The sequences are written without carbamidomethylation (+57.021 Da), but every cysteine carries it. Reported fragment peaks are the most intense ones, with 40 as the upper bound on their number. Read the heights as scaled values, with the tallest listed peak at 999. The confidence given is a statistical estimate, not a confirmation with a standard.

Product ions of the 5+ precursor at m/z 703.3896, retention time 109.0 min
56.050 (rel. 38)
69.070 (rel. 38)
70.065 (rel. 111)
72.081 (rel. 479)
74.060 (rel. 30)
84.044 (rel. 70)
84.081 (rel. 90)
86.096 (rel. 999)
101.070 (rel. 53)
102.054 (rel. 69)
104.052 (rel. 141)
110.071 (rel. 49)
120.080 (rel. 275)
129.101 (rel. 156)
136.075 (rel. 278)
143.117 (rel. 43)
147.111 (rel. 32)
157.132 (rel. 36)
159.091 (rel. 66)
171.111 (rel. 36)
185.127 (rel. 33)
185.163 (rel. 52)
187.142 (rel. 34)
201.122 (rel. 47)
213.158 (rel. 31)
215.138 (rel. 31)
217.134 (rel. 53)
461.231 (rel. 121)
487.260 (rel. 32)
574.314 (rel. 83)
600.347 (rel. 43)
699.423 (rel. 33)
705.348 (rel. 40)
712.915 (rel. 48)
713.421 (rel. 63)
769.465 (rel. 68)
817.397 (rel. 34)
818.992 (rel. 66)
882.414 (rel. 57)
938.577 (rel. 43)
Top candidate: ALRNLGSLLKPGGFLVIMDALKSSYYMIGEQK
Certainty: 0.90
Modifications: none
Monoisotopic mass: 3511.8935 Da
Precursor error: +5.2 ppm
Protein match: Nicotinamide N-methyltransferase (NNMT, P40261)
Protein positions: 179-210
Species: Homo sapiens
Order not fixed by the main ion series: A1-L2, R3-L9, K10-F14, M18-Y26, G29-Q31
Fragment assignments: 70.065 -> imm(P); 72.081 -> imm(V); 74.060 -> y1(2+); 84.044 -> imm(E-H2O); 84.081 -> imm(K-NH3); 86.096 -> imm(L/I); 101.070 -> imm(Q); 102.054 -> imm(E); 104.052 -> imm(M); 120.080 -> imm(F); 129.101 -> y1-H2O; 136.075 -> imm(Y); 143.117 -> int. LG-CO; 147.111 -> y1; 157.132 -> a2; 171.111 -> int. LG; 185.127 -> b2; 185.163 -> int. LV-CO; 201.122 -> int. SL; 213.158 -> int. LV; 461.231 -> y4; 574.314 -> y5; 705.348 -> y6; 712.915 -> b14(2+); 713.421 -> b14(2+) iso1; 769.465 -> b15(2+); 818.992 -> b16(2+); 882.414 -> y15(2+); 938.577 -> b9

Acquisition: Derived from Homo sapiens. Recorded for this sample: strain: U2OS; material: cells; method: SILAC labelling, Q Exactive. Cleavage enzyme: trypsin. Ion dissociation was performed by HCD.